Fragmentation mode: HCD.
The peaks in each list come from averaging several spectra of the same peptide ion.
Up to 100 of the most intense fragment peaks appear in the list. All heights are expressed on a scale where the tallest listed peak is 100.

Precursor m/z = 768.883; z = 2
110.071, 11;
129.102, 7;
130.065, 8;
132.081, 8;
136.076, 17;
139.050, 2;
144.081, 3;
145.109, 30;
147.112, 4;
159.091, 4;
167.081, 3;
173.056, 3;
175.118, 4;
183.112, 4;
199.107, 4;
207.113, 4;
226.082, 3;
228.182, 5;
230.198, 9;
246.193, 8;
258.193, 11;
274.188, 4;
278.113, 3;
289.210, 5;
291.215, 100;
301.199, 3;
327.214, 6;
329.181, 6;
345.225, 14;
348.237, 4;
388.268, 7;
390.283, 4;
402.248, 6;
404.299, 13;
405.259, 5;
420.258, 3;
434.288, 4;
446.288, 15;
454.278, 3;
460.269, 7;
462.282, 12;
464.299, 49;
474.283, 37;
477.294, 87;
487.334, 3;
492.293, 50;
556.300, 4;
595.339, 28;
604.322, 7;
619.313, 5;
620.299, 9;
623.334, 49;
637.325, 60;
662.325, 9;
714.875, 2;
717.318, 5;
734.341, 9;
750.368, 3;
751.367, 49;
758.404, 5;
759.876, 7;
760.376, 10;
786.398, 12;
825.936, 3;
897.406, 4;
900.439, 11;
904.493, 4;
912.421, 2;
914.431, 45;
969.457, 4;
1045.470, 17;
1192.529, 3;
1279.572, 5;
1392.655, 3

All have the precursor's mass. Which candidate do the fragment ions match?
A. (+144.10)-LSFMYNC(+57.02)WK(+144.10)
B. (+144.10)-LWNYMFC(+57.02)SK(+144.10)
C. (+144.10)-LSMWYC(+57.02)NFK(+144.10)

A
How many b and y ions match? 14 for A, 3 for B and 6 for C.

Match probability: 0.99
Peak identities: 136.076 imm(Y), 145.109 tag ion, 159.091 imm(W), 230.198 a1+, 258.193 b1+, 274.188 y1-NH3+, 278.113 int YN, 291.215 y1+, 327.214 b2-H2O+, 345.225 b2+, 460.269 y2-NH3+, 464.299 a3+, 474.283 b3-H2O+, 477.294 y2+, 492.293 b3+, 595.339 a4+, 619.313 y3-H2O+, 620.299 y3-NH3+, 623.334 b4+, 637.325 y3+, 734.341 y4-NH3+, 751.367 y4+, 758.404 a5+, 759.876 precursor-H2O++, 760.376 precursor-NH3++, 786.398 b5+, 897.406 y5-NH3+, 900.439 b6+, 914.431 y5+, 1045.470 y6+, 1192.529 y7+, 1279.572 y8+